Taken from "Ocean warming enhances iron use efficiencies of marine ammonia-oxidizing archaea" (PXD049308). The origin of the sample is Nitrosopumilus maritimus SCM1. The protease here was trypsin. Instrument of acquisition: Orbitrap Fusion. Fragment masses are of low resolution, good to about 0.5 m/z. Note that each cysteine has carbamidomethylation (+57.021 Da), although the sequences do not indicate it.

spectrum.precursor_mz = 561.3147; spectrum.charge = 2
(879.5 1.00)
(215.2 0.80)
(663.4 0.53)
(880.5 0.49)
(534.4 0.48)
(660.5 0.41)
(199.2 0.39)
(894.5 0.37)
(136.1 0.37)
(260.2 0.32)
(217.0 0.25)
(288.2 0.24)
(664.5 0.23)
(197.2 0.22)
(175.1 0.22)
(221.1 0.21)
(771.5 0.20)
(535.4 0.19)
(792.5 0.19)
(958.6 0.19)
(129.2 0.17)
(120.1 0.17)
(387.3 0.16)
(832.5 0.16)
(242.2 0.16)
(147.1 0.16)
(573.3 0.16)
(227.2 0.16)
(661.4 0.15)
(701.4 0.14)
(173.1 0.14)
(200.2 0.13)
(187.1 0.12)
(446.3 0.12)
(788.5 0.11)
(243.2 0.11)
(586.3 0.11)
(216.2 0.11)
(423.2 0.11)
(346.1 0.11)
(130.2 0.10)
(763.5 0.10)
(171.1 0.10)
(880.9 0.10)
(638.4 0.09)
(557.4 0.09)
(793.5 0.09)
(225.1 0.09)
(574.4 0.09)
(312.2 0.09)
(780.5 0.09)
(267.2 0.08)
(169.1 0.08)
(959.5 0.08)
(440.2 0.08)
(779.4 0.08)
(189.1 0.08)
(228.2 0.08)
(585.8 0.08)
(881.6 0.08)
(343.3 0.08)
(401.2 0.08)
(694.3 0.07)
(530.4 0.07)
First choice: YGLQTIADIK [90%]
Elemental formula: C51H84N12O16 | Calculated mass: 1120.6128 Da | Mass error: +1.8 ppm | Share of listed intensity explained: 19% | Cleavages seen: 7 of 9 | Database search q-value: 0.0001 | Protein match: Orotidine 5'-phosphate decarboxylase (Nmar_1418, A9A3Q2) | Protein's organism: Nitrosopumilus maritimus | Precursor neutral mass: 1120.615 Da
Fragment assignments:
ion	m/z
y1	147.1
y2	260.2
y4	446.3
y6	660.5
y7	788.5
y9	958.6
b2	221.1
y1-H2O	129.2
y2-H2O	242.2
y7-NH3	771.5
y6 isotope	661.4
y9 isotope	959.5